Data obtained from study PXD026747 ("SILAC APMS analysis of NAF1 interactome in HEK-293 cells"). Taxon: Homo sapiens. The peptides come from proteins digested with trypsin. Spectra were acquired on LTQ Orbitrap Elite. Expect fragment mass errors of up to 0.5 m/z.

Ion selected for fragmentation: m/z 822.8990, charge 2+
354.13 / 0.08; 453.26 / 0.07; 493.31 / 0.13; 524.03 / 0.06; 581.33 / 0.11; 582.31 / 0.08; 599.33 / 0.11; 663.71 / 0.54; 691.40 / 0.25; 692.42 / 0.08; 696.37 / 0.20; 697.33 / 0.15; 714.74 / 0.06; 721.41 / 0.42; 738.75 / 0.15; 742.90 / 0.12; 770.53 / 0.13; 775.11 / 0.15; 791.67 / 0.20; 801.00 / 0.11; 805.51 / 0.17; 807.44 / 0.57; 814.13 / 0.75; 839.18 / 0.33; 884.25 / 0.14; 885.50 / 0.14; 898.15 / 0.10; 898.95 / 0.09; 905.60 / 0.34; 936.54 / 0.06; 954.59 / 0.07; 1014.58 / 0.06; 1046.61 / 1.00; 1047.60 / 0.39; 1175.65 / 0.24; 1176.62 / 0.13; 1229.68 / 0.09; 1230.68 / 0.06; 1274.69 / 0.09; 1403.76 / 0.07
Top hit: QLEVEPEEPEAENK[Label:2H(4)] (prob. 90%)
Modified residues: a SILAC label on K14
Monoisotopic mass: 1643.7828 Da
Matched intensity: 54%
Cleavages seen: 6 of 13
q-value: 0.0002
From protein: Lon protease homolog, mitochondrial (LONP1, P36776)
Position in protein: 219-232
Neutral mass: 1643.783 Da
Stretches of unproven order: Q1-L2, P9-K14
Assignments:
354.13	b3-17
453.26	b4-17
524.03	y9^2
581.33	b5-18
599.33	b5
691.40	y6
692.42	y6 M+1
696.37	b6
807.44	b7-18
814.13	parent-18^2
936.54	b8-18
954.59	b8
1046.61	y9
1047.60	y9 M+1
1175.65	y10
1176.62	y10 M+1
1274.69	y11
1403.76	y12